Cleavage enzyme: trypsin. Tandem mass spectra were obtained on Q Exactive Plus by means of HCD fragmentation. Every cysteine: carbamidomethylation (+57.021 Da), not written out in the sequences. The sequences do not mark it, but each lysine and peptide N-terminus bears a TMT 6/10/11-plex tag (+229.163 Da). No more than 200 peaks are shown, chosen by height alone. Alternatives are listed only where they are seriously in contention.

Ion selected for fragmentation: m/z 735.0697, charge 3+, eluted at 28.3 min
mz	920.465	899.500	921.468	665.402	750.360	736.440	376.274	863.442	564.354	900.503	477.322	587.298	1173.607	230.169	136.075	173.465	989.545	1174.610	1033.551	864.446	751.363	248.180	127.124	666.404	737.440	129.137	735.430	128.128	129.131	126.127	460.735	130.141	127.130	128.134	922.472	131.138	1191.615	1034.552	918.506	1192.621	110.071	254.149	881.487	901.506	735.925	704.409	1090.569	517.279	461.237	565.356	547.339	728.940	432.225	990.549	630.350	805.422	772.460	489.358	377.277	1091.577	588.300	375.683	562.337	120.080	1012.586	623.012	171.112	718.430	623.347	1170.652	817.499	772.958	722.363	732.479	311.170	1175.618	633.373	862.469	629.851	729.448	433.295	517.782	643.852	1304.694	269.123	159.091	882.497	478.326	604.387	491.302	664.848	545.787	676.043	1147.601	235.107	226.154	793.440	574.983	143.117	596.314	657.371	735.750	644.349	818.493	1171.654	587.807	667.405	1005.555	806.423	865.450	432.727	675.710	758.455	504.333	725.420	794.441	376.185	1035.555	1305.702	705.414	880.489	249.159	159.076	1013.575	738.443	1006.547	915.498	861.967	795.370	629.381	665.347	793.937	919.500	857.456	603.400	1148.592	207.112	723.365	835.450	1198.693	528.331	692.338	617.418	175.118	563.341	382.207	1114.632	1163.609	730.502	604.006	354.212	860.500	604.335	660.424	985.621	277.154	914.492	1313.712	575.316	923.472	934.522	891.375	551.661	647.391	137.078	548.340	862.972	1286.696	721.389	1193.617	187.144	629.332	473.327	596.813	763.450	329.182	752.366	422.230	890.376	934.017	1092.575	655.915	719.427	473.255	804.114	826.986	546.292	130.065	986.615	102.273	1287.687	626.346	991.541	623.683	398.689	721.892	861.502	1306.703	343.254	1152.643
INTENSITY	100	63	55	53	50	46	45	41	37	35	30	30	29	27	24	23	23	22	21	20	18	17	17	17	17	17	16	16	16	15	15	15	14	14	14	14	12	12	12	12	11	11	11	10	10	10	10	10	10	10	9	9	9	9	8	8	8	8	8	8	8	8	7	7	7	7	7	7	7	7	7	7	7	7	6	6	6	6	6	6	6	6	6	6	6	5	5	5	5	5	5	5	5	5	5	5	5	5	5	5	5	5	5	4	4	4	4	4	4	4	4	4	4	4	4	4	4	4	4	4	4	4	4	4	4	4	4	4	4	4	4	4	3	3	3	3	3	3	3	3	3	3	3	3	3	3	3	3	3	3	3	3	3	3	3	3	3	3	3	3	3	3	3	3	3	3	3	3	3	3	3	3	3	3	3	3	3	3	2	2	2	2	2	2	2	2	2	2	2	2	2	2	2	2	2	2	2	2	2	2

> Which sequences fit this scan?
DGANYLGIGTIYATSTK, confident, 99%

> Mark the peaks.
y1 376.274, y2 477.322, y3 564.354, y4 665.402, y6 899.500, y7 1012.586, y9 1170.652, b3 473.255, b4 587.298, b5 750.360, b6 863.442, b7 920.465, b8 1033.551, b9 1090.569, b10 1191.615, b11 1304.694, y4-H2O 647.391, y5-H2O 718.430, y6-H2O 881.487, y9-H2O 1152.643, y10-H2O++ 633.373, y14-NH3++ 857.456, b10-H2O 1173.607, b11-H2O 1286.696, a5 722.363, a6 835.450, a8 1005.555, int(LG-CO) 143.117, int(GT) 159.076, int(LG) 171.112, int(YA-CO) 207.112, int(YA) 235.107, int(YL-CO) 249.159, int(YL) 277.154, int(GIGT) 329.182, immonium Y 136.075, whole tag 230.169, reporter ion 126.127, reporter ion 127.124, reporter ion 127.130, reporter ion 128.128, reporter ion 128.134, reporter ion 129.131, reporter ion 129.137, reporter ion 130.141, reporter ion 131.138, immonium Y isotope 137.078, y1 isotope 377.277, y2 isotope 478.326, y3 isotope 565.356, b4 isotope 588.300, y4 isotope 666.404, y4 2nd isotope 667.405, y5-H2O isotope 719.427, a5 isotope 723.365, b5 isotope 751.363, b5 2nd isotope 752.366, b6 isotope 864.446, b6 2nd isotope 865.450, y6-H2O isotope 882.497, y6 isotope 900.503, y6 2nd isotope 901.506, b7 isotope 921.468, b7 2nd isotope 922.472, b7 3rd isotope 923.472, b8 isotope 1034.552, b8 2nd isotope 1035.555, b9 isotope 1091.577, b9 2nd isotope 1092.575, y9 isotope 1171.654, b10-H2O isotope 1174.610, b10-H2O 2nd isotope 1175.618, b10 isotope 1192.621, b10 2nd isotope 1193.617, b11 isotope 1305.702, b11 2nd isotope 1306.703

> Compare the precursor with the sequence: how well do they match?
The deviation from the calculated m/z of 735.0719 is -3.0 ppm.